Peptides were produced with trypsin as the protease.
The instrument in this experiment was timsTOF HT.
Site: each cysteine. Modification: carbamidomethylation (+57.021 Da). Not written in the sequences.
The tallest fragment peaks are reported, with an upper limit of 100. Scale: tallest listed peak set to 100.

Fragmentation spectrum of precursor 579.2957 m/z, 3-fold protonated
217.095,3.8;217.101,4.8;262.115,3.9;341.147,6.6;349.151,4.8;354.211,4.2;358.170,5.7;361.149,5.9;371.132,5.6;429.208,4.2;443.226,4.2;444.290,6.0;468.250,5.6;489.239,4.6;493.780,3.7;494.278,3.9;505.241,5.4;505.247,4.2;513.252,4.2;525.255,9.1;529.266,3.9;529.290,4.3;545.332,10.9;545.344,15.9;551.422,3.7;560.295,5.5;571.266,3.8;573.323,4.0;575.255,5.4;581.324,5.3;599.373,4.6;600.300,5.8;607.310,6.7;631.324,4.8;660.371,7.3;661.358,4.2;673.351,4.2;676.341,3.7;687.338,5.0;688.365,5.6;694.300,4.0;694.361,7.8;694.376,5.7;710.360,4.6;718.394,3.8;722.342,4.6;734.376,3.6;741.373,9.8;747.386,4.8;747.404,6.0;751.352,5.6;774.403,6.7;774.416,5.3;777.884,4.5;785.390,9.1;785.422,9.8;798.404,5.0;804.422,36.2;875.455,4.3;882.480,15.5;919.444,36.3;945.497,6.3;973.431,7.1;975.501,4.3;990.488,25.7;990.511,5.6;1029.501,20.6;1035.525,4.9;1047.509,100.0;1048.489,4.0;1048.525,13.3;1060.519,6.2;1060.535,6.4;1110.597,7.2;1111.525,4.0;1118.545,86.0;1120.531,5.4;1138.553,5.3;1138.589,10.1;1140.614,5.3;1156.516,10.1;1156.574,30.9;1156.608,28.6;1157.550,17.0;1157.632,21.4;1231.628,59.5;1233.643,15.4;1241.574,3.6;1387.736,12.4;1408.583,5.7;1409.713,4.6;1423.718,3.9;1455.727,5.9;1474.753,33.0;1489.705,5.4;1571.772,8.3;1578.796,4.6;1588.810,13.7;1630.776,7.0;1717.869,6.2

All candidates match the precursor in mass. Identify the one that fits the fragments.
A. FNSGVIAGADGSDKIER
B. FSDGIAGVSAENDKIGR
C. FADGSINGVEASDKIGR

Final answer: A, FNSGVIAGADGSDKIER. Matched ions (b and y): 16 for A, 1 for B and 3 for C.

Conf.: 99%
Fragment matches:
b2 262.115
b3 349.151
int NSGV 358.170
b5 505.241
y4 545.344
y12-H2O++ 607.310
y5 660.371
y14++ 694.361
y6 747.404
y7 804.422
y8 919.444
y9 990.488
y10-H2O 1029.501
y10 1047.509
y11 1118.545
y12 1231.628
y14 1387.736
y15 1474.753
y16-NH3 1571.772
y16 1588.810